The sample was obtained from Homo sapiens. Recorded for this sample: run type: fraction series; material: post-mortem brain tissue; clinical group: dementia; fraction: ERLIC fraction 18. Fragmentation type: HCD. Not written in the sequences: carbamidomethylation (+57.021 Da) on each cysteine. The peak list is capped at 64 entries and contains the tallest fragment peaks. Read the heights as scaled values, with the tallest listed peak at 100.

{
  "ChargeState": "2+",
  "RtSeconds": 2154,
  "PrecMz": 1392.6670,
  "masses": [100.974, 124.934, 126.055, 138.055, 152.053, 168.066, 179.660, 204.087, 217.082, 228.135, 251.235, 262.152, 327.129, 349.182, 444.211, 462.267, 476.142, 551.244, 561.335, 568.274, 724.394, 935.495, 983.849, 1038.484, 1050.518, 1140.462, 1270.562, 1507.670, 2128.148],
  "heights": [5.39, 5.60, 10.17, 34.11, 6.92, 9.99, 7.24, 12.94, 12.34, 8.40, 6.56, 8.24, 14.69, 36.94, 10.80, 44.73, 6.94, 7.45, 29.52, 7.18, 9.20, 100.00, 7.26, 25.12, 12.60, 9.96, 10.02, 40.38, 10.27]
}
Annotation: 217.082 (int(TD)), 228.135 (int(LN)), 262.152 (y2), 327.129 (int(NPD)), 349.182 (y3), 444.211 (int(TDLN)), 462.267 (y4), 561.335 (y5), 568.274 (int(PDNLQ)), 724.394 (y6), 935.495 (y8), 1050.518 (y9)
Peptide call: HKTDLNPDNLQGGDDLDPNYVLSSR at M+1
Assignment confidence: 90%
Mods: none
Share of listed intensity explained: 58%
Source protein: Creatine kinase B-type (CKB, P12277)
Protein positions: 106-130
Taxon: Homo sapiens
Order not fixed by the main ion series: H1-L16, P18-N19, S24-R25